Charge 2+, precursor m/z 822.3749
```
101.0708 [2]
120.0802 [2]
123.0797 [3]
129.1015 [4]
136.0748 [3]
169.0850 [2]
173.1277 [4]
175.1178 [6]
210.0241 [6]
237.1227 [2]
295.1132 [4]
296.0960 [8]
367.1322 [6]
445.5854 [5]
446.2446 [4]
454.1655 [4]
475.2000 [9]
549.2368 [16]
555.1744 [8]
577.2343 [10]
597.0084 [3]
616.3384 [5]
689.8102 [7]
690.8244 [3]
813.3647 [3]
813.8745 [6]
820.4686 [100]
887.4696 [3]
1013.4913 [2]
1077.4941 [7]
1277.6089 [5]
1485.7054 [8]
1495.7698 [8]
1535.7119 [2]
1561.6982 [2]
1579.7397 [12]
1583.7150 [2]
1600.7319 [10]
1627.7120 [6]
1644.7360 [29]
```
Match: (+43.01)-DHASIQM(+15.99)NVAEVDR (weak)
Identified fragments: 101.0708 imm Q, 175.1178 y1, 296.0960 b2, 367.1322 b3, 454.1655 b4, 549.2368 b5-H2O, 813.3647 p-H2O²⁺, 1013.4913 y9-CH4SO, 1077.4941 y9, 1277.6089 y11, 1485.7054 y13

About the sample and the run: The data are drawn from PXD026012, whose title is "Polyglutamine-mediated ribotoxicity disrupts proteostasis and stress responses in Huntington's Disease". Organisms in this study: Homo sapiens and Mus musculus. Sample conditions: method: HCD, Orbitrap MS/MS peak list (MaxQuant). The digestion used trypsin. Peaks come from MaxQuant's processed lists, in which most multiply charged fragments are given as 1+.